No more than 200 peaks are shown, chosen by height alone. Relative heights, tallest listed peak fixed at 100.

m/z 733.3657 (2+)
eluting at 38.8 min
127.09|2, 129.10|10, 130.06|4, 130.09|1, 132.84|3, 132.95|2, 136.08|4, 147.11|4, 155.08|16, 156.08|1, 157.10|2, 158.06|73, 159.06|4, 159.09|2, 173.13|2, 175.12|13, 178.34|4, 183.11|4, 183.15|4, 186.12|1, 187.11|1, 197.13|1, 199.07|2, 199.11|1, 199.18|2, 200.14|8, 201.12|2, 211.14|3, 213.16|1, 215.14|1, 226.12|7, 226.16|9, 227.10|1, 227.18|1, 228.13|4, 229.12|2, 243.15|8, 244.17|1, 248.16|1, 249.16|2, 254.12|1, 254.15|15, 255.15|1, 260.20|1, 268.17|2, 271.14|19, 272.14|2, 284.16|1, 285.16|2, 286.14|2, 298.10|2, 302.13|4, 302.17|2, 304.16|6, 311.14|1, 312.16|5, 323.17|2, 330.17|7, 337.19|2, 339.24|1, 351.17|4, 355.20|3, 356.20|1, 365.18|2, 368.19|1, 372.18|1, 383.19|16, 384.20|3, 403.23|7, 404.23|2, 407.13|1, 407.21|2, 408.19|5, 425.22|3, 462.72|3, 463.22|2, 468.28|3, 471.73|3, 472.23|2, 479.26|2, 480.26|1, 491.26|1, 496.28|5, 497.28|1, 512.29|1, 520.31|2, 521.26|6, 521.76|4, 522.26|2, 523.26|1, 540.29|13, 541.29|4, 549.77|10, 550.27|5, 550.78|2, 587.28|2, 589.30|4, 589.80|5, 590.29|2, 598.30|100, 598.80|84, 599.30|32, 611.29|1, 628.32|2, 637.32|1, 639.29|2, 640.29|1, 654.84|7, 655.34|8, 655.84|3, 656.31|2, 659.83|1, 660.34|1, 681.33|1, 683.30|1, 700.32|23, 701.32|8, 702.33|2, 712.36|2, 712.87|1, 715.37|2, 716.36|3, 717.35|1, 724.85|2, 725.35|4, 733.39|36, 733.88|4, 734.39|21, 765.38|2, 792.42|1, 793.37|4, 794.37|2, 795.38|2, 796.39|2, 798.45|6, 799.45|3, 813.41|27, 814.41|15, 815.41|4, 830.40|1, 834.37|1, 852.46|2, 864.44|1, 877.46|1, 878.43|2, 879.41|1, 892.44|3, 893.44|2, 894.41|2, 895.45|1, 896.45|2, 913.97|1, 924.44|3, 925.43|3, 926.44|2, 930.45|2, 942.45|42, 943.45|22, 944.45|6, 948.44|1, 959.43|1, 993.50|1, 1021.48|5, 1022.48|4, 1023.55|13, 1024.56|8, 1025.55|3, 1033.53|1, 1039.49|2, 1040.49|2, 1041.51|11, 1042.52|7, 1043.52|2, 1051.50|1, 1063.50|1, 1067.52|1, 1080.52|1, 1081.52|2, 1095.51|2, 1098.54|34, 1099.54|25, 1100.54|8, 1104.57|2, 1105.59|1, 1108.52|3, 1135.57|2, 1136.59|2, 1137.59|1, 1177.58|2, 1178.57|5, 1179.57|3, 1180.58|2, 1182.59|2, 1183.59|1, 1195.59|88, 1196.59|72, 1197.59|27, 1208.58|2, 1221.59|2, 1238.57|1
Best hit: [Carbamyl]-NLPGVELC[Carbamidomethyl]HVER
Chance of being right: 0.85
Mods: carbamylation on the N-terminus and carbamidomethylation on C8 | Molecular formula: C61H100N20O20S | Explained intensity: 75% | Residues whose order the peaks leave open: none
Matched peaks:
  598.30 y10^2+
  1195.59 y10
  598.80 y10^2+ 13C
  158.06 b1
  1196.59 y10 13C
  942.45 y7
  1098.54 y9
  599.30 y10^2+ 13C2
  1197.59 y10 13C2
  813.41 y6
  1099.54 y9 13C
  700.32 y5
  943.45 y7 13C
  271.14 b2
  155.08 internal PG
  383.19 internal PGVE
  814.41 y6 13C
  254.15 internal PGV
  175.12 y1
  540.29 y4
  1041.51 y8
  549.77 y9^2+
  129.10 internal GV-28
  701.32 y5 13C
  1100.54 y9 13C2
  655.34 y11^2+ 13C
  243.15 a2
  1042.52 y8 13C
  403.23 y3
  654.84 y11^2+
  304.16 y2
  944.45 y7 13C2
  521.26 y8^2+
  550.27 y9^2+ 13C
  496.28 internal PGVEL
  589.80 y10-18^2+ 13C
  1178.57 y10-17
  408.19 b4-17
  589.30 y10-18^2+
  130.06 a1
  815.41 y6 13C2
  159.06 b1 13C
  521.76 y8^2+ 13C
  351.17 b3-17
  183.15 internal LP-28
  925.43 y7-18 13C
  924.44 y7-18
  1179.57 y10-17 13C
  462.72 y7-18^2+
  655.84 y11^2+ 13C2
  425.22 b4
  384.20 internal PGVE 13C
  471.73 y7^2+
  211.14 internal LP
  656.31 internal PGVELC[Carbamidomethyl]
  407.21 y6^2+
  702.33 y5 13C2
  472.23 y7^2+ 13C
  229.12 internal VE
  127.09 internal PG-28
  1043.52 y8 13C2
  268.17 internal LPG
  926.44 y7-18 13C2
  286.14 internal GVE
  550.78 y9^2+ 13C2
  272.14 b2 13C
  404.23 y3 13C
  724.85 prec-17^2+
  201.12 internal VE-28
  522.26 y8^2+ 13C2
  1180.58 y10-17 13C2
  1177.58 y10-18
  298.10 internal C[Carbamidomethyl]H
  463.22 y7-18^2+ 13C
  1081.52 y9-17
  157.10 internal GV
  368.19 b3
  156.08 internal PG 13C
  683.30 y5-17
  1080.52 y9-18
  255.15 internal PGV 13C
  1063.50 b9
  497.28 internal PGVEL 13C

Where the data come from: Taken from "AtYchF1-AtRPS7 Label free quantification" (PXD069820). The sample was sourced from Arabidopsis thaliana. Conditions of this sample: material: whole seedlings; time: 11 days old. Proteolysis: trypsin. Fragment spectra were generated by HCD and measured on Orbitrap Fusion Lumos.